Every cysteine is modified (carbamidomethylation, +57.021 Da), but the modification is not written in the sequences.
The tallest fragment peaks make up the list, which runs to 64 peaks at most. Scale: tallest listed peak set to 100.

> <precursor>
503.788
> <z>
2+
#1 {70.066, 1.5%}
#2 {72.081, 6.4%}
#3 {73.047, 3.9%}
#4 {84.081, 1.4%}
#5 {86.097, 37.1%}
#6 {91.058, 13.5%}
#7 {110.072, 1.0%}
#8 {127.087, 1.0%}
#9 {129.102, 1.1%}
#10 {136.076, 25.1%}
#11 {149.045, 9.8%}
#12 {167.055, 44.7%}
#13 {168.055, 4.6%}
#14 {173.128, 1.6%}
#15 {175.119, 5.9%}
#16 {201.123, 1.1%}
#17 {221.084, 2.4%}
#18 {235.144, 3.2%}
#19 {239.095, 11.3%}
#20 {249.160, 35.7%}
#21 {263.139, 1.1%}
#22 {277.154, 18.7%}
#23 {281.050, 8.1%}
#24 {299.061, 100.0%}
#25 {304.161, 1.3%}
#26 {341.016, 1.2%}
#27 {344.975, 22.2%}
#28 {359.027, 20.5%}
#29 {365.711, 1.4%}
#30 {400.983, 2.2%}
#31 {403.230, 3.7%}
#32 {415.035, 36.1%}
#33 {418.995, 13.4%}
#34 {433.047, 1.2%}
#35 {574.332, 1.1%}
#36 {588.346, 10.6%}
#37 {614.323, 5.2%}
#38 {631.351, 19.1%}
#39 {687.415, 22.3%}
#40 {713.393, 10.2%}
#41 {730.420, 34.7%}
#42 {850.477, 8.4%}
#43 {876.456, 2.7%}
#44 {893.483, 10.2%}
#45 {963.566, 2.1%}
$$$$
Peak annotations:
y1 175.12
y2 304.16
y3 403.23
y4 574.33
y5 631.35
y6 730.42
y6²⁺ 365.71
y7 893.48
b2 277.15
y5-NH3 614.32
y6-NH3 713.39
y7-NH3 876.46
a2 249.16
imm. V 72.08
imm. L/I 86.10
imm. Y 136.08
Match: IYVGK[Carbamyl]VER
Confidence in the match: strong
Chemical formula: C45H75N13O13 | Cleavages seen: 7 of 7 | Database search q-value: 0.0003 | Protein: Polyribonucleotide nucleotidyltransferase (pnp, Q9HV59) | Location: 625-632 | Organism: Pseudomonas aeruginosa | Precursor neutral mass: 1005.561 Da | Order taken from the database: none

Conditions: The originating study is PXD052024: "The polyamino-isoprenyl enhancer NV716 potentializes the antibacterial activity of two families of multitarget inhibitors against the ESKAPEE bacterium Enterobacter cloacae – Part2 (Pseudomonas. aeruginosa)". The sample under study is from Pseudomonas aeruginosa BWHPSA046. The sample: strain: PAO1; material: total cell lysate; extract: streptavidin enrichment of desthiobiotin-clicked proteins. enzyme=trypsin. Measurements were performed with Q Exactive Plus as the instrument. Where isotope peaks gave a fragment's charge, it was converted to its singly charged m/z.